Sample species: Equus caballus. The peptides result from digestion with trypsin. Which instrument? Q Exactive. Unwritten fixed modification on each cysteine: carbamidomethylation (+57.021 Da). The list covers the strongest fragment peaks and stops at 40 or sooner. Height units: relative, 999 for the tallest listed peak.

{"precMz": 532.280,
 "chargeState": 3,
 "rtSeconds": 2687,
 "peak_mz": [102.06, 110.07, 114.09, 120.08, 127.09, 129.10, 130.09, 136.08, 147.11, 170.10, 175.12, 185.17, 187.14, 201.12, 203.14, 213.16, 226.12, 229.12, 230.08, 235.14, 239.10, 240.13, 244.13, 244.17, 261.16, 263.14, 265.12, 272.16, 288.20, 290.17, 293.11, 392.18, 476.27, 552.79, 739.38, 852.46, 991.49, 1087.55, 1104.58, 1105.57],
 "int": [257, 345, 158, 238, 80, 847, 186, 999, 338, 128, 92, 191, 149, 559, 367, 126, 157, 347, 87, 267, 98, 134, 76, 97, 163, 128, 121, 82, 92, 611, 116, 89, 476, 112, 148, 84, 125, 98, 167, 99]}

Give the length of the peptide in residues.
Peptide length = 13 residues.

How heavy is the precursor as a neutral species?
Mass (neutral) 1593.818 Da, computed as (m/z − 1.00728) × 3.

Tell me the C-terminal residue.
Lysine, written K.

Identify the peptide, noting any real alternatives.
* VEYVIGRYPQENK | very strong

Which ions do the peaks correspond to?
immonium E (102.06), y1-H2O (129.10), y1-NH3 (130.09), immonium Y (136.08), y1 (147.11), a2 (201.12), b2 (229.12), y2-NH3 (244.13), y2 (261.16), b3 (392.18), y9++ (552.79), y12-H2O++ (739.38), y8 (991.49), y9-NH3 (1087.55), y9 (1104.58)

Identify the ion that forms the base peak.
For m/z 136.08, the assignment is immonium Y: the immonium ion of tyrosine.

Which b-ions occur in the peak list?
b2 and b3.